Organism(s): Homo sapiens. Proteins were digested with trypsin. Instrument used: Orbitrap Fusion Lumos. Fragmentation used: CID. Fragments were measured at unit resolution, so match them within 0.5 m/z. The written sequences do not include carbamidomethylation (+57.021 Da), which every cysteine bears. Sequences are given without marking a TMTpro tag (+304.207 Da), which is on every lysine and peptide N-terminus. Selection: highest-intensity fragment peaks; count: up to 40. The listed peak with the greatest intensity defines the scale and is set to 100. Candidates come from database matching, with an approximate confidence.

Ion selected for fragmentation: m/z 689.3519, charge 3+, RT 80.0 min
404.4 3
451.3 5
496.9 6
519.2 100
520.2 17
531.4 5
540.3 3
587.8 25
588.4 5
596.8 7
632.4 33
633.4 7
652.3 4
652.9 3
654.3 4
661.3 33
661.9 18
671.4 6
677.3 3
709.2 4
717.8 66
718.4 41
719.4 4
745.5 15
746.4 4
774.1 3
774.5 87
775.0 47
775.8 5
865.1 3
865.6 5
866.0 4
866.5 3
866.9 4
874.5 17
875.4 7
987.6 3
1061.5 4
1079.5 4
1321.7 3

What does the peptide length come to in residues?
It contains 15 residues.

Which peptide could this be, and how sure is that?
VWQCGGSLEIIPCSR
Assignment confidence: very high, 99%
Runners-up: none close

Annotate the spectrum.
y4+	519.2
y5+	632.4
y6+	745.5
y7+	874.5
y8+	987.6
b1+	404.4
b7+	1079.5
b7++	540.3
b8++	596.8
b9+	1321.7
b9++	661.3
b10++	717.8
b11++	774.5
b7-H2O+	1061.5
b7-H2O++	531.4
b8-H2O++	587.8
y4+ 13C	520.2
y5+ 13C	633.4
y6+ 13C	746.4
y7+ 13C	875.4

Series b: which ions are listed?
b1, b7, b8, b9, b10 and b11.

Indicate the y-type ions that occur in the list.
y4, y5, y6, y7 and y8.

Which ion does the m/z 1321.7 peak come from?
The peak at m/z 1321.7 is b9+: the first 9 residues (VWQCGGSLE), charge 1+.